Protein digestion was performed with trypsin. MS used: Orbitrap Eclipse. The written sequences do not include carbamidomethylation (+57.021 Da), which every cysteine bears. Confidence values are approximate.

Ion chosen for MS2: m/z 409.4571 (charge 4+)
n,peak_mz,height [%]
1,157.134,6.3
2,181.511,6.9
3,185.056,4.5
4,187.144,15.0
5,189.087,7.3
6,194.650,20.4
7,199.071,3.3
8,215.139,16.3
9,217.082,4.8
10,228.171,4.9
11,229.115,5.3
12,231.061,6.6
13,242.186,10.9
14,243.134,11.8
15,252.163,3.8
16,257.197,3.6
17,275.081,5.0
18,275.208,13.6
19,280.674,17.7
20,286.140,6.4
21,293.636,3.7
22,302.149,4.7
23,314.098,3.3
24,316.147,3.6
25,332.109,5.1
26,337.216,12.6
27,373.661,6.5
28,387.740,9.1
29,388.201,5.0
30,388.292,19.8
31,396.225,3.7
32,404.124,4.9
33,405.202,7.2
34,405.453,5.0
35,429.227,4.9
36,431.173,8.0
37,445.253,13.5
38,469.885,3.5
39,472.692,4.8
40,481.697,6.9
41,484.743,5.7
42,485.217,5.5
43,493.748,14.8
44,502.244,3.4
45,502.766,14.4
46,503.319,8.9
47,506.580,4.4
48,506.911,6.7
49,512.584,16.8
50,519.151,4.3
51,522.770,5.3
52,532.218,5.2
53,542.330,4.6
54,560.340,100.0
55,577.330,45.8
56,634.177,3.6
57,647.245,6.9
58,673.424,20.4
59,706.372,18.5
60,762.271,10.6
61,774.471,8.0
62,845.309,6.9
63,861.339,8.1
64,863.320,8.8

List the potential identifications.
VKCNEDDTIGDLKK
P(correct): 99%

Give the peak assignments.
  275.208 y2+
  388.292 y3+
  194.650 y3++
  503.319 y4+
  252.163 y4++
  560.340 y5+
  280.674 y5++
  673.424 y6+
  337.216 y6++
  774.471 y7+
  387.740 y7++
  445.253 y8++
  502.766 y9++
  469.885 y12+++
  512.584 y13+++
  228.171 b2+
  388.201 b3+
  502.244 b4+
  316.147 b5++
  373.661 b6++
  861.339 b7+
  431.173 b7++
  481.697 b8++
  257.197 y2-H2O+
  542.330 y5-H2O+
  485.217 b4-NH3+
  472.692 b8-H2O++
  405.202 precursor-NH3++++
  187.144 internal TI-CO
  189.087 internal DT-CO
  199.071 internal DT-H2O
  215.139 internal TI
  217.082 internal DT
  231.061 internal DD
  242.186 internal LK
  275.081 internal CN
  286.140 internal IGD
  314.098 internal DDT-H2O
  332.109 internal DDT
  404.124 internal CNE
  519.151 internal CNED
  532.218 internal KCNE
  405.453 precursor-NH3++++ iso1

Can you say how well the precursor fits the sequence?
With a calculated m/z of 409.4568, the error comes to +0.7 ppm.

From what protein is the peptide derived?
Ubiquitin-like domain-containing protein (CHLRE_17g725050v5, A8J6M2), residues 16 to 29.

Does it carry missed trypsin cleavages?
The enzyme failed to cut after K2 and K13, giving a count of 2.

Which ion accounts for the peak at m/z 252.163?
Identity of m/z 252.163: y4++ - the last 4 residues (DLKK), charge 2+.